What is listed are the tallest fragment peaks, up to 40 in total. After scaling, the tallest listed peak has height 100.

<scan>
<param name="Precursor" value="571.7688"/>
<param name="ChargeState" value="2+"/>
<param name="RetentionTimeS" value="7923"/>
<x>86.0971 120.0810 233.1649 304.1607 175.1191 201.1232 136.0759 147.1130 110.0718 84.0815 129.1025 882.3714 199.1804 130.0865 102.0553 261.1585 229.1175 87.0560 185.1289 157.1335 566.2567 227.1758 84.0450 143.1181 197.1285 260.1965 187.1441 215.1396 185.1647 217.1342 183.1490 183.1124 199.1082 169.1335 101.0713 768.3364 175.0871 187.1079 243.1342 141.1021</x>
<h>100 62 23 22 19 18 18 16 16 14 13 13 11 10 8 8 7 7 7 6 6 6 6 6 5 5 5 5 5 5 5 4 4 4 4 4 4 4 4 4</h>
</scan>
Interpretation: FLNW[Oxidation]FDER
Match confidence: 0.90
PTMs: oxidation on W4; Bonds covered: 5 of 7; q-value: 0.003; Neutral mass: 1141.523 Da
Assigned peaks: 84.0450 (Imm-E-H2O), 86.0971 (Imm-L/I), 87.0560 (Imm-N), 102.0553 (Imm-E), 120.0810 (Imm-F), 175.1191 (y1+), 233.1649 (a2+), 261.1585 (b2+), 304.1607 (y2+), 566.2567 (y4+), 768.3364 (y5+), 882.3714 (y6+)

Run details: Species in the dataset: Caenorhabditis elegans and Homo sapiens. Protease used: trypsin. The instrument in this experiment was Q Exactive HF; ions were fragmented by HCD.